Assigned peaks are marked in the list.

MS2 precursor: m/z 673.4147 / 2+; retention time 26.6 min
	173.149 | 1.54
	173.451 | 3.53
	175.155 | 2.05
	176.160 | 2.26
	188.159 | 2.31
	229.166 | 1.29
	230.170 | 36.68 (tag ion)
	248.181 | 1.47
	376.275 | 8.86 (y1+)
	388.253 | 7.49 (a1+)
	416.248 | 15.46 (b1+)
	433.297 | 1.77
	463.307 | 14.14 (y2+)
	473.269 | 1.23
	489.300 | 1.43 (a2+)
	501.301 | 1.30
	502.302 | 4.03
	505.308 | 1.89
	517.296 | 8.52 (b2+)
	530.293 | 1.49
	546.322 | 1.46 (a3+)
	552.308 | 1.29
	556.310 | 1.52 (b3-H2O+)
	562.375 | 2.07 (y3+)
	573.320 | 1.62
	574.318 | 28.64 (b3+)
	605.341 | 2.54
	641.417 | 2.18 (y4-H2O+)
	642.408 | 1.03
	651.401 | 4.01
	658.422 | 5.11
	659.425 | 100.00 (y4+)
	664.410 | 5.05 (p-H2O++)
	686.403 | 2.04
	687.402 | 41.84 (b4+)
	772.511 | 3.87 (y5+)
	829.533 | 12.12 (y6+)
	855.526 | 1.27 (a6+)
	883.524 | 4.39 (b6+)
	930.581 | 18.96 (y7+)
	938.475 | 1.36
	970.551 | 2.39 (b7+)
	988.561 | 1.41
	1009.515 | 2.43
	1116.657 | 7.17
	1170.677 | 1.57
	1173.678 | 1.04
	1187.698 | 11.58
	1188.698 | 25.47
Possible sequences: {"(+229.16)-WTGIPVSK(+229.16)": 0.99}
Molecular formula: C58[13C]8H106N12[15N]2O15 | Calculated monoisotopic mass: 1344.8171 Da | Share of listed intensity explained: 77%

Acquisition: Organism(s): Arabidopsis thaliana. Experimental condition: material: seedling. The proteins underwent trypsin digestion. Mass spectrometer Q Exactive, fragmentation HCD.